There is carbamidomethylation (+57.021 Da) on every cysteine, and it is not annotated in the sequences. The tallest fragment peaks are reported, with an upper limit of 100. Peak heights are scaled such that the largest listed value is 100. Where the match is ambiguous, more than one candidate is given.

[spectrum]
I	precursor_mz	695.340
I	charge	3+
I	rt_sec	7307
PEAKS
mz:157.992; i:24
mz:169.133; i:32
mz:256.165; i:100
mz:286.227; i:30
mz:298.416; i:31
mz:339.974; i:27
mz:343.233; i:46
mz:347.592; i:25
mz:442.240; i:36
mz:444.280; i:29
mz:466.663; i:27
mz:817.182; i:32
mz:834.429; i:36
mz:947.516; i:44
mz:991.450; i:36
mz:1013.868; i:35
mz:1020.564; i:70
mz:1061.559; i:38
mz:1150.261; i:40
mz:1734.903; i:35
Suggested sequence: EGAANAFAQYNLDQFTPVK
Certainty: probable
Modifications: none
Molecular formula: C94H138N24O30
Calculated monoisotopic mass: 2083.0011 Da
Intensity explained: 25%
Backbone bonds with an ion: 5 of 18
Organism: Sparus aurata
Residues whose order the peaks leave open: E1-Y10, D13-F15, P17-K19
Fragment ions: y3 at 343.233; y4 at 444.280; y7 at 834.429; y8 at 947.516; y9 at 1061.559

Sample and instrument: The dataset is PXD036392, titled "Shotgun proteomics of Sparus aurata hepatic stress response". Source organism: Sparus aurata. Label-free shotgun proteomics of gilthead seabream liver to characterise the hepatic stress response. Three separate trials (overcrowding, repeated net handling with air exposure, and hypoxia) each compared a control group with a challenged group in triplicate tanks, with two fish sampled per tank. Conditions of this sample: material: liver; trial: hypoxia; time: 48 h. Proteolytic enzyme: trypsin. For these measurements the instrument was Q Exactive.